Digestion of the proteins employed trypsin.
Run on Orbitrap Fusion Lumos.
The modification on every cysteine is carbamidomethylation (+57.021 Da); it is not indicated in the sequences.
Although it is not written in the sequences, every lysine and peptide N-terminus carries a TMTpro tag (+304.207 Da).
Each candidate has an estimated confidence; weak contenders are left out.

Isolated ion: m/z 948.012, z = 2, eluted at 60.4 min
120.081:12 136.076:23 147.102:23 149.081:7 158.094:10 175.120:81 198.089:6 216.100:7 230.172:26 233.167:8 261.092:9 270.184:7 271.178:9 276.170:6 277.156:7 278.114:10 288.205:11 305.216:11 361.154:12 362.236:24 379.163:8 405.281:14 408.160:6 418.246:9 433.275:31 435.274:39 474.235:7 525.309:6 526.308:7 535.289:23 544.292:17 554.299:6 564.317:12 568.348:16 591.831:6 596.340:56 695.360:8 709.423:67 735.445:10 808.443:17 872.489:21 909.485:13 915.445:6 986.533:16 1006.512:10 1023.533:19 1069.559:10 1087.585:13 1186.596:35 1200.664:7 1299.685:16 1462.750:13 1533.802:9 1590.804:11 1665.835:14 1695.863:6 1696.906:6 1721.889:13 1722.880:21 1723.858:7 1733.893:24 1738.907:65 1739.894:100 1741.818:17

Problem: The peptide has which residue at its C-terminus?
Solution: Arginine (R).

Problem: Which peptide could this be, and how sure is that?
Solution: GAYIYNTLMEFIR
Estimated confidence: very high, 99%
Also possible: -

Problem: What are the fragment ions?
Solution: 120.081 is imm. F, 136.076 is imm. Y, 158.094 is y1-NH3, 175.120 is y1, 198.089 is int. NT-H2O, 216.100 is int. NT, 261.092 is int. ME, 271.178 is y2-NH3, 277.156 is int. YI, 278.114 is int. YN, 288.205 is y2, 305.216 is intact tag, 361.154 is int. YNT-H2O, 362.236 is b1, 379.163 is int. YNT, 405.281 is a2, 408.160 is int. MEF, 418.246 is y3-NH3, 433.275 is b2, 435.274 is y3, 564.317 is y4, 568.348 is a3, 596.340 is b3, 695.360 is y5, 709.423 is b4, 808.443 is y6, 872.489 is b5, 909.485 is y7, 986.533 is b6, 1006.512 is y8-NH3, 1023.533 is y8, 1087.585 is b7, 1186.596 is y9, 1200.664 is b8, 1299.685 is y10, 1462.750 is y11, 1590.804 is b11-NH3

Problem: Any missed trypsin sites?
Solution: No.

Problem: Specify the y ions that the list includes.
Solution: y1, y2, y3, y4, y5, y6, y7, y8, y9, y10 and y11.